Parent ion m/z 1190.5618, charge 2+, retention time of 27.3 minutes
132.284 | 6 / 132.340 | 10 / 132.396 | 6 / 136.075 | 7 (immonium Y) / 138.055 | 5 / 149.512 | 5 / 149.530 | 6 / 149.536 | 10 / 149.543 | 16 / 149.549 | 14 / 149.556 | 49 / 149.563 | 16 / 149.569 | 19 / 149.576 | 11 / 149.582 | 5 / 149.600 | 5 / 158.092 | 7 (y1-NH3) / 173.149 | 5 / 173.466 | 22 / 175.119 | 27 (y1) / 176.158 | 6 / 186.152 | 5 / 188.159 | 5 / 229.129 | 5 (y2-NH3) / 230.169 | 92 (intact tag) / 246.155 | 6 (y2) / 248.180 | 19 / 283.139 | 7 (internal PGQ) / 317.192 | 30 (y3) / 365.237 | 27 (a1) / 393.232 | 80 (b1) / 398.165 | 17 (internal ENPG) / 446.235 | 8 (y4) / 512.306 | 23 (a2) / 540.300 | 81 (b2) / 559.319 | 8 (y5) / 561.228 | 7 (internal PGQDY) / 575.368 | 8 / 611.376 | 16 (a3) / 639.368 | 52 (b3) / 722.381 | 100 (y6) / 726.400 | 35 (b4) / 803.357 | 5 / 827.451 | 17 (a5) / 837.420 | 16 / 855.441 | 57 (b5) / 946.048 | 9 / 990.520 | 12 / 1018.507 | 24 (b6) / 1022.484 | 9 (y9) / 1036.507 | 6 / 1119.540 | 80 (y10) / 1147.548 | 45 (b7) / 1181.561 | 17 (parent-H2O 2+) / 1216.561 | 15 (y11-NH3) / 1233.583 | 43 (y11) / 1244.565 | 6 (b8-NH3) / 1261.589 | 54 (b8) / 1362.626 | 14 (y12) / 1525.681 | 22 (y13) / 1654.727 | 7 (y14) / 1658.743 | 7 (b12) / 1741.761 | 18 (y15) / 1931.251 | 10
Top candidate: [+229.1629]-YFVSEYENPGQDYIEAAR
Reliability: 0.99
Modifications: a TMT 6/10/11-plex tag on the N-terminus; Calculated mass: 2379.1222 Da; Precursor error: -5.5 ppm; Explained intensity: 77%; From protein: Chromatin modification-related protein EAF3 (CTHT_0015930, G0S244); Protein positions: 560-577; Residues whose order the peaks leave open: G10-D12

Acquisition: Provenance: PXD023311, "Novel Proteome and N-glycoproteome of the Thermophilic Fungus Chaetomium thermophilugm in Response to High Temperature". The sample was taken from Thermochaetoides thermophila. Sample details: strain: CGMCC 3.17990; material: mycelium; medium: CCM medium; time: 3 days growth; temperature: 30, 50 and 55 °C mixed in one TMT set; fraction: 8. The sample was digested using trypsin. The peptide ions were fragmented by HCD; the mass spectrometer was Q Exactive Plus.